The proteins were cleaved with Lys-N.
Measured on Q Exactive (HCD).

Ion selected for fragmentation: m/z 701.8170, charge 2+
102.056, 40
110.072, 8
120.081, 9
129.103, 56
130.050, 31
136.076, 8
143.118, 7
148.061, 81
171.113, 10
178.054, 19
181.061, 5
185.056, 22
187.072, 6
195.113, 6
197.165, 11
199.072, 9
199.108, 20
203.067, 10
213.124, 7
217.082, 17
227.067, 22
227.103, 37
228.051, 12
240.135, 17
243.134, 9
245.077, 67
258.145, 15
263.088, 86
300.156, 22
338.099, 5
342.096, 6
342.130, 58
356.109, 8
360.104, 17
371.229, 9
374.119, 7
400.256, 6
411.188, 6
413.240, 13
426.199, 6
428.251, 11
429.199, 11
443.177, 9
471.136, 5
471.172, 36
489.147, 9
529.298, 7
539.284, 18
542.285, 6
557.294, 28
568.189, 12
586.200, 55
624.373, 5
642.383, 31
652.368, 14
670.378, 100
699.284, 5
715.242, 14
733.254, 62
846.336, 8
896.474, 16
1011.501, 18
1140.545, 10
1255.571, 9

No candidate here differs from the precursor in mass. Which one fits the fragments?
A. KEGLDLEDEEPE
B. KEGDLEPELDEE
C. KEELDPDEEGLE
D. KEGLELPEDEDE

D - KEGLELPEDEDE. Ion types: b and y; matched: 4 for A, 4 for B, 3 for C and 12 for D.

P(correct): 99%
Peak labels: 148.06 y1, 263.09 y2, 733.25 y6, 846.34 y7, 258.15 b2, 428.25 b4, 557.29 b5, 670.38 b6, 896.47 b8, 1011.50 b9, 1140.55 b10, 1255.57 b11, 130.05 y1-H2O, 245.08 y2-H2O, 374.12 y3-H2O, 489.15 y4-H2O, 715.24 y6-H2O, 240.14 b2-H2O, 539.28 b5-H2O, 652.37 b6-H2O, 400.26 a4, 529.30 a5, 642.38 a6, 143.12 GL-CO internal, 171.11 GL internal, 187.07 EG internal, 199.11 PE-CO internal, 227.10 PE internal, 243.13 LE internal, 300.16 EGL internal, 342.10 DED-H2O internal, 342.13 PED internal, 360.10 DED internal, 413.24 GLEL internal, 429.20 EGLE internal, 471.17 PEDE internal, 586.20 PEDED internal, 102.06 Imm-E